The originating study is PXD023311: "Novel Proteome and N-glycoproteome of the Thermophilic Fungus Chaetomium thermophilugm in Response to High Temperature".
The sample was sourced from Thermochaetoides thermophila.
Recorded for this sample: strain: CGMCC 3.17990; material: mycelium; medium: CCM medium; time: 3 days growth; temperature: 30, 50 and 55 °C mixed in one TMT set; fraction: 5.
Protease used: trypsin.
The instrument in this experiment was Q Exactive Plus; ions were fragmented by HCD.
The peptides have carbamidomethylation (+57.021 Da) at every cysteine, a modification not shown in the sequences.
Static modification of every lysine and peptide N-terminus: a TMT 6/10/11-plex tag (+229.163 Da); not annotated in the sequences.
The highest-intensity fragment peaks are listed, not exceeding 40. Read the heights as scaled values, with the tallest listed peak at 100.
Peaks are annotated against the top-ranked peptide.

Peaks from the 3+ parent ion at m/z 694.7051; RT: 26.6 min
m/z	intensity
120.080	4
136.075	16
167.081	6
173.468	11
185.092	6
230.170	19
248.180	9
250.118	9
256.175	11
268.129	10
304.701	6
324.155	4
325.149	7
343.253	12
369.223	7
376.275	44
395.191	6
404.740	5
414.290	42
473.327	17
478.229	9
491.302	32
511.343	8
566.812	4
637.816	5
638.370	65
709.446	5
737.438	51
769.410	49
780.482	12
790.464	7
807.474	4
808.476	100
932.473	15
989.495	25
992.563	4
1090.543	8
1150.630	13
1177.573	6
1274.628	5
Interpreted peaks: b6 at 808.48, y3 at 638.37, b5 at 737.44, y4 at 769.41, y1 at 376.28, b2 at 414.29, y2 at 491.30, y6 at 989.50, cleaved tag at 230.17, Y immonium at 136.08, y5 at 932.47, b10 at 1150.63, b1 at 343.25, a6 at 780.48, y7 at 1090.54, b3 at 511.34, b6-H2O at 790.46, internal-APPE at 395.19, y8 at 1177.57, internal-PS-H2O at 167.08, internal-PS at 185.09, a5 at 709.45, y9 at 1274.63, y9++ at 637.82, F immonium at 120.08, internal-PPE at 324.16, b8 at 992.56
Putative IDs:
  IAPPEAPSTGYMFDK [almost certain]
Elemental formula: C90[13C]8H150N18[15N]2O27S | Calculated monoisotopic mass: 2081.0909 Da | Precursor error: +1.2 ppm | Share of listed intensity explained: 84% | Bonds covered: 13 of 14 | Source protein: Poly [ADP-ribose] polymerase (CTHT_0050720, G0SD40) | Measured neutral mass: 2081.093 Da | Residues the ladder does not order: P4-E5